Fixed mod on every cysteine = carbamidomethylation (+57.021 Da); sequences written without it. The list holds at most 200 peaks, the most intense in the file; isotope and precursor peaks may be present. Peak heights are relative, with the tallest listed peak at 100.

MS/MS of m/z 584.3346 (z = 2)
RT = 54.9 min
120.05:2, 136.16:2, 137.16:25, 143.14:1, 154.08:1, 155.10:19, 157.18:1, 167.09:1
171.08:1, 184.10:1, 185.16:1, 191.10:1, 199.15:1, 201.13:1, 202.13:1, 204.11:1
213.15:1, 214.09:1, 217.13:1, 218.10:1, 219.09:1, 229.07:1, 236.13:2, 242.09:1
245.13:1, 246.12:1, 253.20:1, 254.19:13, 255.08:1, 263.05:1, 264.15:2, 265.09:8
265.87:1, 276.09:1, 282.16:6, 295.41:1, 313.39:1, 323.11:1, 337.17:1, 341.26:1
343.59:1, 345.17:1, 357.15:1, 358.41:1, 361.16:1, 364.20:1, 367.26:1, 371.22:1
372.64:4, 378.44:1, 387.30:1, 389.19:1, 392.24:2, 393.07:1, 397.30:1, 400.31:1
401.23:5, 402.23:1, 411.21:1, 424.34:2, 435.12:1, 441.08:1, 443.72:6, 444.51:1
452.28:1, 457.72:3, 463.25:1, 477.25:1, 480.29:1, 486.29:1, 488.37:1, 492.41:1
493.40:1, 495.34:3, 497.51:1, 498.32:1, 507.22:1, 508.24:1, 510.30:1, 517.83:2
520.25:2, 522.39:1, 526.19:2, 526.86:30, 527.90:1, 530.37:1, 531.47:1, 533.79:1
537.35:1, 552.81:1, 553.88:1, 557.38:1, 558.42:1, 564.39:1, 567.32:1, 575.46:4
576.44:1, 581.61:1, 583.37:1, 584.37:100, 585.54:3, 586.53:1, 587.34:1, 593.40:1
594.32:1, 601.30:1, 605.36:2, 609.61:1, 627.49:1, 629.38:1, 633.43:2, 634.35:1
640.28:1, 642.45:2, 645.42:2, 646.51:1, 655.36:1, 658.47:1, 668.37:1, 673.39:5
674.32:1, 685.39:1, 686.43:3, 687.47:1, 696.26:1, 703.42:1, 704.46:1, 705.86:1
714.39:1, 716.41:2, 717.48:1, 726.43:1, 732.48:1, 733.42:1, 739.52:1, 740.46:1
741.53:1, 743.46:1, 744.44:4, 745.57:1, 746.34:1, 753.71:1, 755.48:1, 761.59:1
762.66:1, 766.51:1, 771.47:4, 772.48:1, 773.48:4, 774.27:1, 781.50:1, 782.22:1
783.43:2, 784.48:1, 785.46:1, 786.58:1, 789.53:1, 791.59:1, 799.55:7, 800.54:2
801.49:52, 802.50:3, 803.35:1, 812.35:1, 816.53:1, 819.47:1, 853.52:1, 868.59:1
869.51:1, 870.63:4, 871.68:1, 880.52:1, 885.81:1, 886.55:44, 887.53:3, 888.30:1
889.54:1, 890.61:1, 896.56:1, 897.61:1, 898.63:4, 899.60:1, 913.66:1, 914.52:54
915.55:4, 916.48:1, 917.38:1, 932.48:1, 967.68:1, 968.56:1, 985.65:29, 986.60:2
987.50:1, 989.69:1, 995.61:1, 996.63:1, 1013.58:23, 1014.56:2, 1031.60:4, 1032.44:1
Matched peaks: b8 914.52 | b7 801.49 | y8 886.55 | y9++ 526.86 | y1-H2O 137.16 | b9 1013.58 | y1 155.10 | y2 or a2 254.19 | b2-NH3 265.09 | b2 282.16 | y8++ 443.72 | b5 673.39 | b7++ 401.23 | b6 744.44 | b8 M+1 915.55 | y7-H2O 771.47 | p-H2O++ 575.46 | y8 M+1 887.53 | b7 M+1 802.50 | y5 495.34 | y2-H2O 236.13 | b9 M+1 1014.56 | y4 424.34 | a6 716.41 | y6 642.45 | b4 526.19 | b2-H2O 264.15 | a5 645.42 | imm. F 120.05 | b7-H2O 783.43 | y3 367.26 | y7 789.53 | b8-H2O 896.56 | b8-H2O M+1 897.61 | b7-H2O M+1 784.48 | y7-H2O M+1 772.48 | b5 M+1 674.32 | b6 M+1 745.57
Candidates:
  DR(+10)PFFAGLVK(+8): 0.99
Formula: C43[13C]12H84N8[15N]6O13 | Calculated monoisotopic mass: 1166.6567 Da | Matched intensity: 58% | Neutral mass: 1166.655 Da

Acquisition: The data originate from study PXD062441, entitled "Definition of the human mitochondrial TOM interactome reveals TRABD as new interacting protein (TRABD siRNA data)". The sample was prepared from Homo sapiens. Conditions of this sample: strain: HEK293 Flp-In T-REx; material: whole cell lysate; medium: SILAC DMEM high glucose with 10% dialyzed FBS; time: 72 h after siRNA transfection; silac mix: TRABD siRNA versus non-targeting siRNA. Digestion protease: trypsin. Spectra were recorded on Orbitrap Ascend using HCD fragmentation. Low-resolution MS/MS; allow 0.5 m/z on fragment masses.